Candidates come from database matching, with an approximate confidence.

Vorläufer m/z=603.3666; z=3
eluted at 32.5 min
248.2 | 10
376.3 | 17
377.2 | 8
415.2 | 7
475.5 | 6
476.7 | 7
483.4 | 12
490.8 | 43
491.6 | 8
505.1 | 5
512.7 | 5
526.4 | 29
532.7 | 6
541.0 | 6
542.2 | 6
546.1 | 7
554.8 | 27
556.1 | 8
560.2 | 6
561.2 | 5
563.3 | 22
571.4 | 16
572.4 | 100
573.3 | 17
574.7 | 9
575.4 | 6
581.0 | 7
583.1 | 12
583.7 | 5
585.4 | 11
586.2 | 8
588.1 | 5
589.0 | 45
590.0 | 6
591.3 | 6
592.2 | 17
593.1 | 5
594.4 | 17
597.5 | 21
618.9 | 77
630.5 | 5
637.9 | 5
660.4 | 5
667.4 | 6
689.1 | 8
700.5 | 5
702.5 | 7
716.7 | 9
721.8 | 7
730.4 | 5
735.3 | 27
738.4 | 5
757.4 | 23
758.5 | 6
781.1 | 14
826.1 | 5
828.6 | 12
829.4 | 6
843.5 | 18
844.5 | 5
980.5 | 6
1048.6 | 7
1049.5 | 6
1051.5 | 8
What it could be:
* [TMT6plex]-NYIIFVEQPVK[TMT6plex] (98%)
Formula: C81[13C]8H140N16[15N]2O21; Calculated mass: 1807.0650 Da; Explained intensity: 33%; Bond coverage: 5 of 10; Taxon: Mus musculus; Neutral mass: 1807.078 Da
Peak identities: 376.3 [y1]; 415.2 [y5++]; 475.5 [y2]; 554.8 [b7++]; 572.4 [y3]; 573.3 [y3 isotope]; 597.5 [precursor-H2O+++]; 618.9 [b8++]; 667.4 [b9++]; 700.5 [y4]

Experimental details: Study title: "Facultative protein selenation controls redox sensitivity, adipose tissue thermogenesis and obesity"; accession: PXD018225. The sample is from Mus musculus. Protease used: trypsin. Spectra from LTQ Orbitrap Velos, fragmentation method CID. MS2 resolution: low (0.5 m/z tolerance).